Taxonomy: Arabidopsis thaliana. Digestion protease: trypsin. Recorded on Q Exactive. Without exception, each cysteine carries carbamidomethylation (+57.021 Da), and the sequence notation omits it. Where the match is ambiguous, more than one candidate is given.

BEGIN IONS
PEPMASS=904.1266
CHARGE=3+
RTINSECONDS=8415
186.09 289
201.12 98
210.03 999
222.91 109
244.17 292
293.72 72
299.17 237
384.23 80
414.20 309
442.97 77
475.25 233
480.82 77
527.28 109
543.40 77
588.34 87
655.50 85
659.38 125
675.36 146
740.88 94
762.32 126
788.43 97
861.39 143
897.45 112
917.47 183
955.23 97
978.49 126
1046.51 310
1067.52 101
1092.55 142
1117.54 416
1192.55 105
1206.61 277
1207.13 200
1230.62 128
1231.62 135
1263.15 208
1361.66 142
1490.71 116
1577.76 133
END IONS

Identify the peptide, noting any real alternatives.
1) NALDILDKLHSEMIAEEEAIGSSPK, firm

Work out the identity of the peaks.
1117.54 y(11), 1046.51 y(10), 414.20 b(4), 244.17 y(2), 186.09 b(2), 1206.61 y(22)^2+, 299.17 b(3), 475.25 y(5), 1263.15 y(23)^2+, 917.47 y(9), 675.36 b(12)^2+, 1092.55 y(20)^2+, 1361.66 y(13), 1231.62 y(12) 13C, 1577.76 y(15), 1230.62 y(12), 978.49 y(18)^2+, 659.38 y(7), 1490.71 y(14), 527.28 b(5), 788.43 y(8), 740.88 b(13)^2+, 588.34 y(6)

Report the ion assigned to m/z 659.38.
Peak m/z 659.38 -> y(7): the last 7 residues (AIGSSPK), charge 1+.

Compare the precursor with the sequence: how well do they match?
Calculation gives m/z 904.1250, hence an error of +1.8 ppm.